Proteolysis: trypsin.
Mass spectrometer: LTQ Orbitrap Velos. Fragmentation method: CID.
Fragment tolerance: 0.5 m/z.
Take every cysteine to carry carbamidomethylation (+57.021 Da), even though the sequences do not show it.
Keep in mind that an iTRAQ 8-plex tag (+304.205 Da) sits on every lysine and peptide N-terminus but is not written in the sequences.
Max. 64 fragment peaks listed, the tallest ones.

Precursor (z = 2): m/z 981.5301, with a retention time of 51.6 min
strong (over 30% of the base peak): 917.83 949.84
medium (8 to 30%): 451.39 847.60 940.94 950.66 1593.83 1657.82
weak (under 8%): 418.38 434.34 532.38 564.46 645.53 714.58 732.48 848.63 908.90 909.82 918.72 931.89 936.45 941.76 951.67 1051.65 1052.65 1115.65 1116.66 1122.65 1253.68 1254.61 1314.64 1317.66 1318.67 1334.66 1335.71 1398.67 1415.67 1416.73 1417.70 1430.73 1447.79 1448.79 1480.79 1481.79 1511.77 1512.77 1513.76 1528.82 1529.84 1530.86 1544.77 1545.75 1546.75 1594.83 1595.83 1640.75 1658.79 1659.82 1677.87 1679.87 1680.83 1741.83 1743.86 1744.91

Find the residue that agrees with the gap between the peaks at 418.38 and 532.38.
gap=114.00; residue=asparagine (N); residue mass=114.04

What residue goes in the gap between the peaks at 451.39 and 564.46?
The residue matching the gap of 113.07 is leucine or isoleucine (L/I), residue mass 113.08.

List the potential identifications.
1. INLSDM(+15.99)QM(+15.99)EIK 99%

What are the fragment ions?
y1 +K: 451.39
y2 +I: 564.46
y6: 1115.65
y8 +SD: 1317.66
y10 +NL: 1544.77
b1 +I: 418.38
b2 +N: 532.38
b3 +L: 645.53
b4 +S: 732.48
b5 +D: 847.60
b7 +M(+15.99)Q: 1122.65
b10 +M(+15.99)EI: 1511.77
y1-NH3: 434.34
b5 iso1: 848.63
y6 iso1: 1116.66
y8 iso1: 1318.67
b10 iso1: 1512.77
y10 iso1: 1545.75

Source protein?
Vesicle-trafficking protein SEC22a (Sec22a, Q642F4, Rattus norvegicus), residues 136 to 146.